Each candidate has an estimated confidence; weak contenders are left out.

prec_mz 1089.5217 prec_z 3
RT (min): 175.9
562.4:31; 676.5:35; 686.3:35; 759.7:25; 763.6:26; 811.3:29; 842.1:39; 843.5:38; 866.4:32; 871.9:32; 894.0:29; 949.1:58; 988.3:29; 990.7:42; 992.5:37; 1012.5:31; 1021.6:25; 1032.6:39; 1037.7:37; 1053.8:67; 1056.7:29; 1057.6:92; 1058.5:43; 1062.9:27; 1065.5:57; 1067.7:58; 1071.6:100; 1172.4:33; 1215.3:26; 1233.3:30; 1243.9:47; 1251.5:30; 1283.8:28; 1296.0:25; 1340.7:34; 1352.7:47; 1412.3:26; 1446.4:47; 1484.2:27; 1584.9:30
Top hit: (+229.16)-GSDC(+57.02)C(+57.02)LLTFSVDDSQSFQNLSNWK(+229.16) (0.90)
Modifications: a TMT 6/10/11-plex tag on the N-terminus, carbamidomethylation on C4, carbamidomethylation on C5 and a TMT 6/10/11-plex tag on K24; Bonds covered: 10 of 23; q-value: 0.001; Residues whose order the peaks leave open: G1-F9, V11-D12, D13-S14, S16-Q18, N19-L20
What each peak is: y2 (562.4), y3 (676.5), y4 (763.6), y6 (990.7), y9 (1352.7), y12++ (842.1), y14++ (949.1), b9 (1283.8), b12 (1584.9), b14++ (894.0), b21++ (1296.0), b23++ (1446.4), b20-H2O++ (1243.9), y15++ or b16-H2O++ (992.5)

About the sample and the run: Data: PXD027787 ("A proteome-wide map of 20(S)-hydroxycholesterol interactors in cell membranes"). Sample organism: Mus musculus. Conditions of this sample: strain: NIH3T3; material: cell lysate; extract: biotinylated 20(S)-hydroxycholesterol probe pulldown; method: TMT10plex labelling, real-time search. The protease used was trypsin. For these spectra the fragmentation method was CID. MS2 resolution: low (0.5 m/z tolerance).